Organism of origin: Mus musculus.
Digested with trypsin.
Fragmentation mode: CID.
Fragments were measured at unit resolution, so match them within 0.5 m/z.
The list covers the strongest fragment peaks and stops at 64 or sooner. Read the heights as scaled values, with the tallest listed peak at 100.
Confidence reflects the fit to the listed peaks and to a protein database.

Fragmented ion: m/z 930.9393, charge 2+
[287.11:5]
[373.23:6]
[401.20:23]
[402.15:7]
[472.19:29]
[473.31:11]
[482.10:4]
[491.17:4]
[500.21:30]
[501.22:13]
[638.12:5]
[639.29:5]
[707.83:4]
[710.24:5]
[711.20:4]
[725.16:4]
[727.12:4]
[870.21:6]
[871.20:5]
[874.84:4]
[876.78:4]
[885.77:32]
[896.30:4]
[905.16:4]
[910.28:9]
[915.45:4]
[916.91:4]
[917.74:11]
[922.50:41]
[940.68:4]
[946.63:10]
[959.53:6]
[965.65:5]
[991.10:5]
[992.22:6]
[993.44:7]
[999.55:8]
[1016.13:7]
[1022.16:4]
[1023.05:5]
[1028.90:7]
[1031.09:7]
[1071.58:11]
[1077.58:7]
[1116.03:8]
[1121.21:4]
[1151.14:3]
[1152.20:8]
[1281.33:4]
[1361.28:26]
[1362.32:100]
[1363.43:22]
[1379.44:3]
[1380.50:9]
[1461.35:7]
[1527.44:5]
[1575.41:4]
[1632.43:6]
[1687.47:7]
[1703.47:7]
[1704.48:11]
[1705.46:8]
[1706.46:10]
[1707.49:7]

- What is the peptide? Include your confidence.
  - [+229.1629]-GNVPLC[+57.0215]SYC[+57.0215]VFC[+57.0215]R	strong

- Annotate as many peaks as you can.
  b1 = 287.11, a2 = 373.23, b2 = 401.20, b2 isotope = 402.15, a3 = 472.19, b3 = 500.21, b3 isotope = 501.22, b5 = 710.24, b6 = 870.21, y10 = 1361.28, b10 = 1379.44